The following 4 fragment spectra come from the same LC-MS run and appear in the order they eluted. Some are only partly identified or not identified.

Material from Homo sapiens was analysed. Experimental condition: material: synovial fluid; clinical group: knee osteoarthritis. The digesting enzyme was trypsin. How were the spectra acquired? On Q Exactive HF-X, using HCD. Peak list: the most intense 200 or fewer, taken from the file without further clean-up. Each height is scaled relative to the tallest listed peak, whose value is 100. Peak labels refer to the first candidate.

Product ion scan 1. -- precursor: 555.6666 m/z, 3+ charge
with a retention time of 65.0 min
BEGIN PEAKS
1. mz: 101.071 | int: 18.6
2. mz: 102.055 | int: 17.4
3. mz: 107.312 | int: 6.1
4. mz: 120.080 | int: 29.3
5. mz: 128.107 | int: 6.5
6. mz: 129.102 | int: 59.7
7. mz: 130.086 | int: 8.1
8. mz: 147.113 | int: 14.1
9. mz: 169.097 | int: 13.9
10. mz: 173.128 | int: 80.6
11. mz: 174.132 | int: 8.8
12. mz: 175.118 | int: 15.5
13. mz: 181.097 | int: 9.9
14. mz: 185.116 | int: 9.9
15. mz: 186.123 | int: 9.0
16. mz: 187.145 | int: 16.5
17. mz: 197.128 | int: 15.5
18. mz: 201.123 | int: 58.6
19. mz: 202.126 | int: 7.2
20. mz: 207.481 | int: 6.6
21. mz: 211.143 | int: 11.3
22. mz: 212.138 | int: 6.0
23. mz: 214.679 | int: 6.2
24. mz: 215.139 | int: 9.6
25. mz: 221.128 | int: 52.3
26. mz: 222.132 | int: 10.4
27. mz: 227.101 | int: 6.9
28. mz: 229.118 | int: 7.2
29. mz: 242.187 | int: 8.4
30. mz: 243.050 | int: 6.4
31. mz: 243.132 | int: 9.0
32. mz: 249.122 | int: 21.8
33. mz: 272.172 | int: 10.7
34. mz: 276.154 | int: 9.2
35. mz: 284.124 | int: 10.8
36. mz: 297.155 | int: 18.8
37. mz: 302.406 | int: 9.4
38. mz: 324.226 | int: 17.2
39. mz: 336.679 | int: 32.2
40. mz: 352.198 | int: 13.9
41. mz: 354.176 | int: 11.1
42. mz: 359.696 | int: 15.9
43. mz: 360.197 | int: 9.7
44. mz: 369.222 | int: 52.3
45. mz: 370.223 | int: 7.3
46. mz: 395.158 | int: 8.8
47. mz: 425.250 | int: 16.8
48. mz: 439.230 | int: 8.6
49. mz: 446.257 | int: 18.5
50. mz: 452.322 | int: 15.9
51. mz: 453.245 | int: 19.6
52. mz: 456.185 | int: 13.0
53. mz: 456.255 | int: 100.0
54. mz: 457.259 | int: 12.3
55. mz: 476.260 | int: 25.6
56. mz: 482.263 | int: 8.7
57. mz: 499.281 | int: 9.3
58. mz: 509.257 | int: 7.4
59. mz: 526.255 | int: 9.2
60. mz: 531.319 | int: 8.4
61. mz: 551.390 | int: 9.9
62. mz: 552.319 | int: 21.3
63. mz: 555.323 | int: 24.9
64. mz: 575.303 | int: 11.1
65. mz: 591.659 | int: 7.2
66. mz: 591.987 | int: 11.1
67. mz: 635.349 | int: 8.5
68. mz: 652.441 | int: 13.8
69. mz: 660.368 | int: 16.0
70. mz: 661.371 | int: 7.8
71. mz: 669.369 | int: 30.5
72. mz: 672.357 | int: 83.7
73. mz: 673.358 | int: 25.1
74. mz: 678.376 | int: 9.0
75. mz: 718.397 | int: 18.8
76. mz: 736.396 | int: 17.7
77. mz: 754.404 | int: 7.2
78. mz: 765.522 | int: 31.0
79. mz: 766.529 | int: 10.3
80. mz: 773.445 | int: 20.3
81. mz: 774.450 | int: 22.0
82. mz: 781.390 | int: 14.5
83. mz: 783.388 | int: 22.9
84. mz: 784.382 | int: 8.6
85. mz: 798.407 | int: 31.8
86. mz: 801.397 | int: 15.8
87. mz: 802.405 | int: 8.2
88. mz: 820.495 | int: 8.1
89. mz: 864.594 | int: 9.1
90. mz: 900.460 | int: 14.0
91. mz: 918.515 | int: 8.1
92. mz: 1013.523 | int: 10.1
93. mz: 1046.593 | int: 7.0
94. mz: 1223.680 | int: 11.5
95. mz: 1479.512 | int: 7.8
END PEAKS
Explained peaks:
* 147.113 = y1 +K
* 276.154 = y2 +E
* 446.257 = y4 +GL
* 575.303 = y5 +E
* 672.357 = y6 +P
* 336.679 = y6 2+
* 801.397 = y7 +E
* 900.460 = y8 +V
* 1223.680 = y11 +PLL
* 201.123 = b2 +TV
* 652.441 = b6
* 765.522 = b7 +L
* 864.594 = b8 +V
* 129.102 = y1-H2O
* 130.086 = y1-NH3
* 783.388 = y7-H2O
* 784.382 = y7-NH3
* 173.128 = a2
* 284.124 = PEG internal
* 324.226 = PLL internal
* 452.322 = IKPL internal
* 102.055 = imm E
* 174.132 = a2 M+1
* 202.126 = b2 M+1
* 673.358 = y6 M+1
* 766.529 = b7 M+1
* 802.405 = y7 M+1
Plausible peptides:
- TVIKPLLVEPEGLEK (near certain)
Modified residues: none
Observed mass: 1663.978 Da
Order taken from the database: T1-V2, I3-K4, P5-L6, G12-L13

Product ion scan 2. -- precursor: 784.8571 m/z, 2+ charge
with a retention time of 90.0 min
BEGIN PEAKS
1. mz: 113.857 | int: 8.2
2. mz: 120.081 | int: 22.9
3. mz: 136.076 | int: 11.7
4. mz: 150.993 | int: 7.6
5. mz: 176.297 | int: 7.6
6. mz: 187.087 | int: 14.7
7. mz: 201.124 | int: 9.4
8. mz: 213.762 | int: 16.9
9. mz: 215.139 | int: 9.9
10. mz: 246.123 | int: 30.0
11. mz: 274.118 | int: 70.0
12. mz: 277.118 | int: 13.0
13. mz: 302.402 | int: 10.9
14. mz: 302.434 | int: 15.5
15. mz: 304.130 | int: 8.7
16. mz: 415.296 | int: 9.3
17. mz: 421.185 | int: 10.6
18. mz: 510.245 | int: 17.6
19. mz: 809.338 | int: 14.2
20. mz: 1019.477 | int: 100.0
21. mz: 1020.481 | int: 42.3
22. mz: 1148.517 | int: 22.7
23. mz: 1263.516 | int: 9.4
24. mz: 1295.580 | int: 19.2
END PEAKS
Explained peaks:
* 809.338 = y6
* 1019.477 = y8 +PL
* 510.245 = y8 2+
* 1148.517 = y9 +E
* 1295.580 = y10 +F
* 274.118 = b2 +SW
* 421.185 = b3 +F
* 246.123 = a2
* 277.118 = FE internal
* 120.081 = imm F
* 1020.481 = y8 M+1
Plausible peptides:
- SWFEPLVEDM(diox)QR (long shot)
Observed mass: 1567.700 Da

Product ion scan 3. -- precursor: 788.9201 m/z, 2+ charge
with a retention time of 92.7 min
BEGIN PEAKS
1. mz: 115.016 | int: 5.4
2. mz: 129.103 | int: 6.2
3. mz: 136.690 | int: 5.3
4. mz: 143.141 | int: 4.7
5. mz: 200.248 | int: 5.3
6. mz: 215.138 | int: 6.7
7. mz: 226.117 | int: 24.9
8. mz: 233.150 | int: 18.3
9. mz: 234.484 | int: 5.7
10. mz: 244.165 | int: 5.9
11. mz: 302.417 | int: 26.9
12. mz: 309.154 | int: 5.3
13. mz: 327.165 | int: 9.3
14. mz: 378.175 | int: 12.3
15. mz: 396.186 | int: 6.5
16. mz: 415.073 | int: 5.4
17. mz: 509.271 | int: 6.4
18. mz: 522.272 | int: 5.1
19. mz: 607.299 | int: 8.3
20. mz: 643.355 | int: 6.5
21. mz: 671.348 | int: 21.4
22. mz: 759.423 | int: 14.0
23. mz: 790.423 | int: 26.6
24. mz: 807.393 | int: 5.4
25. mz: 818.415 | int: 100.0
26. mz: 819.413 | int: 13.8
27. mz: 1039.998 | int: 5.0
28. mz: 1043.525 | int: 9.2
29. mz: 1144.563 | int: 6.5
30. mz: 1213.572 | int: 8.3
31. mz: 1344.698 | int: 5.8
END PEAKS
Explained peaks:
* 233.150 = y2 +TL
* 759.423 = y7
* 671.348 = b6
* 818.415 = b7 +F
* 1043.525 = b9 +PQ
* 522.272 = b9 2+
* 1144.563 = b10 +T
* 1344.698 = b12 +SL
* 215.138 = y2-H2O
* 607.299 = b11-H2O 2+
* 643.355 = a6
* 790.423 = a7
* 226.117 = PQ internal
* 309.154 = PQT-H2O internal
* 327.165 = PQT internal
* 819.413 = b7 M+1
Plausible peptides:
- RDTANLFPQTSLTL (very likely)
Modified residues: none
Observed mass: 1575.826 Da
Order taken from the database: R1-L6, P8-Q9, S11-L12, T13-L14

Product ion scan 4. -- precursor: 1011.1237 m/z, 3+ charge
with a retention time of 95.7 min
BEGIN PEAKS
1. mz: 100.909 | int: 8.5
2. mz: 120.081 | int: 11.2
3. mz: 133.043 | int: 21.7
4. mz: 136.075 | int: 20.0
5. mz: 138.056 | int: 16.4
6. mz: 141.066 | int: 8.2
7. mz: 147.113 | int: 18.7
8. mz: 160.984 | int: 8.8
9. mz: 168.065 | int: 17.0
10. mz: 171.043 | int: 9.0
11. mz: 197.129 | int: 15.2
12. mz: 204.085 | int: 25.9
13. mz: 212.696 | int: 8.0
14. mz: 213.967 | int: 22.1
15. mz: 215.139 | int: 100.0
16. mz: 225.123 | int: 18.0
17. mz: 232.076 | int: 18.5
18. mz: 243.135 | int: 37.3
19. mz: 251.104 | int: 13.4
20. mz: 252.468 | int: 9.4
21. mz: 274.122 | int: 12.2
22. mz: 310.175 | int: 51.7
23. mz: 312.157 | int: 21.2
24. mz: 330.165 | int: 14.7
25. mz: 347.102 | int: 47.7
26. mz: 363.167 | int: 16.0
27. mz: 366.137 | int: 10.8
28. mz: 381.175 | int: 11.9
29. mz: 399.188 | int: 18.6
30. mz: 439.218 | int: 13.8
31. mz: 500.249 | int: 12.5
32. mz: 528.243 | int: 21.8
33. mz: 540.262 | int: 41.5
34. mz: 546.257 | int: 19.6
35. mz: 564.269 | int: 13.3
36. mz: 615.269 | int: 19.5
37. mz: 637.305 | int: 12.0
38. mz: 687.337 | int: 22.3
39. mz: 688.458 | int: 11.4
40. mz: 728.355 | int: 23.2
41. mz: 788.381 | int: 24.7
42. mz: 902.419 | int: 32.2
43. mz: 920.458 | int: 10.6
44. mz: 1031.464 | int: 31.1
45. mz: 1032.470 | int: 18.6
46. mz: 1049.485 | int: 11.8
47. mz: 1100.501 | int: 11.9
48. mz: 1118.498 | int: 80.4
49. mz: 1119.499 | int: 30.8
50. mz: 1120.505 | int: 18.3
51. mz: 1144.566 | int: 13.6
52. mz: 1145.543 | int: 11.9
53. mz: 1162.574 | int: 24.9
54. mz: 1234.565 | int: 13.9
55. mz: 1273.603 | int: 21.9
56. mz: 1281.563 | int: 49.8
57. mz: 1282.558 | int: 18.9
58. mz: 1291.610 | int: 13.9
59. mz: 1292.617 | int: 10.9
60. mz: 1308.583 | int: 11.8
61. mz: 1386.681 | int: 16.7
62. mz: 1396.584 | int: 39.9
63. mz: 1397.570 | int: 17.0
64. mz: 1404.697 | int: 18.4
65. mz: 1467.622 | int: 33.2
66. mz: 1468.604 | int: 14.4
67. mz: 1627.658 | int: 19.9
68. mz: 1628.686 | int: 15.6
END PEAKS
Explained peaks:
* 147.113 = y1 +K
* 310.175 = y2 +Y
* 439.218 = y3 +E
* 540.262 = y4 +T
* 687.337 = y5 +F
* 788.381 = y6 +T
* 902.419 = y7 +N
* 1031.464 = y8 +E
* 1118.498 = y9 +S
* 1281.563 = y10 +Y
* 1396.584 = y11 +D
* 1467.622 = y12 +A
* 1627.658 = y13 +C(cam)
* 1234.565 = y20 2+
* 243.135 = b2 +EL
* 330.165 = b3 +S
* 564.269 = b5 +SF
* 1162.574 = b10
* 1291.610 = b11 +E
* 1404.697 = b12 +L
* 1100.501 = y9-H2O
* 225.123 = b2-H2O
* 312.157 = b3-H2O
* 399.188 = b4-H2O
* 546.257 = b5-H2O
* 1144.566 = b10-H2O
* 1145.543 = b10-NH3
* 1273.603 = b11-H2O
* 637.305 = b11-H2O 2+
* 1386.681 = b12-H2O
* 215.139 = a2
* 232.076 = C(cam)A internal
* 251.104 = YS internal
* 274.122 = LC(cam) internal
* 347.102 = C(cam)AD internal
* 363.167 = NTF internal
* 500.249 = K(cam)GQE internal
* 120.081 = imm F
* 133.043 = imm C(cam)
* 136.075 = imm Y
* 1032.470 = y8 M+1
* 1119.499 = y9 M+1
* 1120.505 = y9 M+2
* 1282.558 = y10 M+1
* 1292.617 = b11 M+1
Plausible peptides:
- ELSSFIDK(cam)GQELC(cam)ADYSENTFTEYK (likely)
- ELSSFID(cam)KGQELC(cam)ADYSENTFTEYK (long shot)
Localization is not certain.
Observed mass: 3030.349 Da